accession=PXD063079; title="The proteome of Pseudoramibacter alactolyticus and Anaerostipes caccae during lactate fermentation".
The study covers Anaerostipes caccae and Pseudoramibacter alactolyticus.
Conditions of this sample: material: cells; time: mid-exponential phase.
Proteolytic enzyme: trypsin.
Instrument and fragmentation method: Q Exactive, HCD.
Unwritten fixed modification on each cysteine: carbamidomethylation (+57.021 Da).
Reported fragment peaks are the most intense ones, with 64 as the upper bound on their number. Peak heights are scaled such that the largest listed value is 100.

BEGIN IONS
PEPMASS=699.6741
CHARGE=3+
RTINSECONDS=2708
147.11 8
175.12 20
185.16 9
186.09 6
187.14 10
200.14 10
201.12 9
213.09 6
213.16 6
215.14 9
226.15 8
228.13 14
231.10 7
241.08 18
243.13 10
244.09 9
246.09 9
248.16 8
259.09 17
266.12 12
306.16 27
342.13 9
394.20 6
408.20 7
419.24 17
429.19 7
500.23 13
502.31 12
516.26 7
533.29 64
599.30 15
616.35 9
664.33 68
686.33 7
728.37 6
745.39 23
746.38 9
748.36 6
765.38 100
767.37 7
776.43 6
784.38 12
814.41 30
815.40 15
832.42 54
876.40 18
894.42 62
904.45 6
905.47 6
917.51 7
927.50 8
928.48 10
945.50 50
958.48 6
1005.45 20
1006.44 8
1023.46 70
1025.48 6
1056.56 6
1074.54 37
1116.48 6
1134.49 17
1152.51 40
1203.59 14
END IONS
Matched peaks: 175.12 (y1 +R), 306.16 (y2 +M), 419.24 (y3 +I), 533.29 (y4 +N), 664.33 (y5 +M), 765.38 (y6 +T), 894.42 (y7 +E), 1023.46 (y8 +E), 1152.51 (y9 +E), 226.15 (b2 +KP), 502.31 (b4 +YL), 616.35 (b5 +N), 745.39 (b6 +E), 832.42 (b7 +S), 945.50 (b8 +L), 1074.54 (b9 +E), 1203.59 (b10 +E), 516.26 (y4-NH3), 748.36 (y6-NH3), 876.40 (y7-H2O), 1005.45 (y8-H2O), 1006.44 (y8-NH3), 1134.49 (y9-H2O), 814.41 (b7-H2O), 815.40 (b7-NH3), 408.20 (b7-NH3++), 927.50 (b8-H2O), 928.48 (b8-NH3), 917.51 (a8), 200.14 (int LN-CO), 201.12 (int SL), 213.09 (int ET-H2O), 215.14 (int LE-CO), 228.13 (int LN), 231.10 (int ET), 241.08 (int EE-H2O), 243.13 (int LE), 244.09 (int NE), 246.09 (int MN), 259.09 (int EE)
Ranked matches:
  KPYLNESLEEETMNIMR	near certain, 99%
PTMs: none | Chemical formula: C89H145N23O31S2 | Bond coverage: 14 of 16 | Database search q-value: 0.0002 | From protein: Glycolate oxidase, subunit GlcD (ANACAC_01353, B0MCR1) | Residues: 431-447